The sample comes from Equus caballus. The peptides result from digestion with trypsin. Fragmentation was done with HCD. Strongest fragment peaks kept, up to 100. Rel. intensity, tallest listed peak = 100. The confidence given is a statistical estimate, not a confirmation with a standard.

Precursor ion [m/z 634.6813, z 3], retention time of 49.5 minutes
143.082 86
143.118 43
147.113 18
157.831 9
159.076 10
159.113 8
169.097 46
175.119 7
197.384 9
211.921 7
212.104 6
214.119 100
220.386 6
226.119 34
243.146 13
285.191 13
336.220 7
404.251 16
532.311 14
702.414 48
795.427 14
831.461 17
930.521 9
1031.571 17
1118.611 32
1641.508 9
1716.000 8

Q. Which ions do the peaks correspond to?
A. 147.113: y1; 404.251: y4; 532.311: y5; 702.414: y7; 831.461: y8; 930.521: y9; 1031.571: y10; 1118.611: y11; 795.427: y16++; 143.082: b2; 214.119: b3; 159.076: internal-GT; 243.146: internal-NK

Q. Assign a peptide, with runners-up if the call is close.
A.
* AAAVGTANKSTVEGIQASVK (prob. 99%)